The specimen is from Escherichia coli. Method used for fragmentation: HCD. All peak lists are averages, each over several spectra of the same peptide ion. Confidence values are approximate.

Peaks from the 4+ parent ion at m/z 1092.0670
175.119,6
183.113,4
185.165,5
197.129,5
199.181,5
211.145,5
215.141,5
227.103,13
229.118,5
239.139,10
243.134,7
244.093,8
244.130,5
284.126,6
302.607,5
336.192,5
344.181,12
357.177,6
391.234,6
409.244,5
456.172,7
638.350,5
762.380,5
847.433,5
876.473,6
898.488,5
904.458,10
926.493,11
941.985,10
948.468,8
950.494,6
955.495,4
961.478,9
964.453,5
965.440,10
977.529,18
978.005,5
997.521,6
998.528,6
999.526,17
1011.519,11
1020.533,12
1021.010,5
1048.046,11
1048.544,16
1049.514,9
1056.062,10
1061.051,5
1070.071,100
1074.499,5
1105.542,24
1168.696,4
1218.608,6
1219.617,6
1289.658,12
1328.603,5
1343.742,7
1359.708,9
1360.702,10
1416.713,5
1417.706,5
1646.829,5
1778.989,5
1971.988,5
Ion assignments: [(175.119, "y1+"), (847.433, "y8+"), (904.458, "y9+"), (961.478, "y10+"), (1048.544, "y11+"), (1105.542, "y12+"), (1218.608, "y13+"), (1289.658, "y14+"), (243.134, "b2+"), (409.244, "b4-H2O+"), (215.141, "a2+"), (1219.617, "y13+ iso1")]
Shortlist:
#1 LEALLAVADETASLIITGN[Deamidated]GDVVQPENDLIAIGSGGPYAQAAAR (45%)
#2 LEALLAVADETASLIITGNGDVVQPEN[Deamidated]DLIAIGSGGPYAQAAAR (10%)
Localization is not certain.